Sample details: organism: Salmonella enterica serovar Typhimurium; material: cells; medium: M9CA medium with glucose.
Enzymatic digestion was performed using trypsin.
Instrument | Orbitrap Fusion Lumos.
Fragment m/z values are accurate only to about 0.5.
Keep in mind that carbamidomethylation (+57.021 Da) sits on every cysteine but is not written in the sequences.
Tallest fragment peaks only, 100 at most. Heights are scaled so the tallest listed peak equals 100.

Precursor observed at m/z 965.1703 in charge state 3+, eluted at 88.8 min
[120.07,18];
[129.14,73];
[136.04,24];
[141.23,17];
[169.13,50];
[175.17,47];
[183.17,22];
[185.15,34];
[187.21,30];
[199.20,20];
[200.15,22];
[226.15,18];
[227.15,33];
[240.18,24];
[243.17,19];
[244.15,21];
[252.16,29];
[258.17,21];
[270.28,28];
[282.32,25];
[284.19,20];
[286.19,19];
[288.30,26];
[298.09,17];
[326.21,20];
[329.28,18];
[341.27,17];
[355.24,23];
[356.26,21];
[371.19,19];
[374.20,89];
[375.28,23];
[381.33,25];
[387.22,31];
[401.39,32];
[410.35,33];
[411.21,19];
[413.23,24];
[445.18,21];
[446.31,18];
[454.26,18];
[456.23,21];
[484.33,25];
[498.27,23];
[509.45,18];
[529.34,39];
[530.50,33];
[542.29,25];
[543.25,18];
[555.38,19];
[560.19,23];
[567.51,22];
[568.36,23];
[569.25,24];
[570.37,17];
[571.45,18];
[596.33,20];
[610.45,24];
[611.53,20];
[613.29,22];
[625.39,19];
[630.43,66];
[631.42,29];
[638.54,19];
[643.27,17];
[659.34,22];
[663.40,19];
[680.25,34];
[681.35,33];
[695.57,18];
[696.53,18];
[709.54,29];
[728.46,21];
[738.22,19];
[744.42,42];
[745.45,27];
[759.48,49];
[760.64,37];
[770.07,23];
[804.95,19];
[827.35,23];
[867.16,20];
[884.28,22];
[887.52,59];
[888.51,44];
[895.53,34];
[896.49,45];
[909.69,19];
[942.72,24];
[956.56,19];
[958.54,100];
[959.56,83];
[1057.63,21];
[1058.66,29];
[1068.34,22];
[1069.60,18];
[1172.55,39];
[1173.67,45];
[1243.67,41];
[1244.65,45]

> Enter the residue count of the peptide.
28 residues long.

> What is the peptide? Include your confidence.
AEKPAIVGEPEM(ox)PATIADVAQETGALLR
Conf.: firm, 99%
Not ruled out: -

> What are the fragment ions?
175.17 y1, 288.30 y2, 329.28 b3, 355.24 b7^2, 401.39 y3, 529.34 y5, 610.45 b6, 630.43 y6, 631.42 y6 M+1, 709.54 b7, 759.48 y7, 887.52 y8, 895.53 b9, 958.54 y9, 1057.63 y10, 1068.34 b21^2, 1172.55 y11, 1243.67 y12